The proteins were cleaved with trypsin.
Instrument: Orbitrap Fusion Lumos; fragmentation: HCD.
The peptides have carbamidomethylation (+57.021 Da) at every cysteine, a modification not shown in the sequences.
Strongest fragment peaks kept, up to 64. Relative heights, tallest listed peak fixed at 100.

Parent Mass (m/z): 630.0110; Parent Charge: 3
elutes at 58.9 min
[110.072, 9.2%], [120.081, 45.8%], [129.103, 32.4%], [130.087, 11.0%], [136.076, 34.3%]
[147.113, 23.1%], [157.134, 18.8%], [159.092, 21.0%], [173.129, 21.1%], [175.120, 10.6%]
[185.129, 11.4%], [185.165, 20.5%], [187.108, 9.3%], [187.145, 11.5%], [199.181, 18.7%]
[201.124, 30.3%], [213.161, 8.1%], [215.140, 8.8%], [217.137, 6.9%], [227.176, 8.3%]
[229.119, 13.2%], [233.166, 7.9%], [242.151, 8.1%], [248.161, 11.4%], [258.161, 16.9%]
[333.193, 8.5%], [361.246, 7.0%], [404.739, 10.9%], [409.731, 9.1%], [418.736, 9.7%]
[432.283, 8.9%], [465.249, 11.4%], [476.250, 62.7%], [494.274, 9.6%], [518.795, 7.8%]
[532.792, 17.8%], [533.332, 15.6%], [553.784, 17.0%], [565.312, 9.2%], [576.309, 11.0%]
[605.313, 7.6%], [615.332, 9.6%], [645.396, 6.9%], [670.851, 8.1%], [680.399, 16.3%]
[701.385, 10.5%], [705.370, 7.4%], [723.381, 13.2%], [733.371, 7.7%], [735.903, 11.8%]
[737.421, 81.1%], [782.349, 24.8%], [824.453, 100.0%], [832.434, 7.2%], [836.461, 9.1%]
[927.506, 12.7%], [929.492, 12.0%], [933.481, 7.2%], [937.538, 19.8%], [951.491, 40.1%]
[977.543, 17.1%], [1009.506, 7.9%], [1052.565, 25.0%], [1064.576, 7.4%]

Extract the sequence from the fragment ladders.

Since the precursor at m/z 630.0110 has charge 3+, its neutral mass is 1887.011 Da.

Series: y; read from: C-terminus; start: water plus a proton (19.018):
y1 147.113: +128.095 = K
y2 248.161: +101.048 = T
y3 361.246: +113.085 = L/I
y4 432.283: +71.037 = A
y5 533.332: +101.049 = T
y6 680.399: +147.067 = F
y7 737.421: +57.022 = G
y8 824.453: +87.032 = S
y9 937.538: +113.085 = L/I
y10 1052.565: +115.027 = D
Mass difference, last y ion to MH+: 835.45 = an unassigned stretch

b series, read from the N-terminus, beginning at a proton (1.007):
b 494.274: +493.267 = an unassigned stretch
b 565.312: +71.038 = A
b 723.381: +158.069 = a gap that may be A + S, or G + T (this step gives no order)
b 836.461: +113.080 = L/I
b 951.491: +115.030 = D
b 1064.576: +113.085 = L/I

Putting the steps together: [493.267 Da]A[158.069 Da]LDLSGFTALTK. This is not a full sequence. I and L are not distinguished.

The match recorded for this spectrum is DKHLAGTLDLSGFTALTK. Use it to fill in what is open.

DKHL weighs 493.265, for the gap of 493.267.
GT weighs 158.069, for the gap of 158.069.
Whole peptide: calculated 1887.010 Da, measured 1887.011.

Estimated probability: 0.99
Annotation:
147.113  y1+
248.161  y2+
361.246  y3+
432.283  y4+
533.332  y5+
680.399  y6+
737.421  y7+
824.453  y8+
937.538  y9+
1052.565  y10+
494.274  b4+
565.312  b5+
723.381  b7+
836.461  b8+
418.736  b8++
951.491  b9+
476.250  b9++
1064.576  b10+
532.792  b10++
576.309  b11++
129.103  y1-H2O+
130.087  y1-NH3+
258.161  y5-H2O++
705.370  b7-H2O+
409.731  b8-H2O++
933.481  b9-H2O+
157.134  internal-LA-CO
173.129  internal-LS-CO
185.129  internal-LA
187.145  internal-TL-CO
201.124  internal-LS
215.140  internal-TL
229.119  internal-LD
242.151  internal-LAG
110.072  imm H
120.081  imm F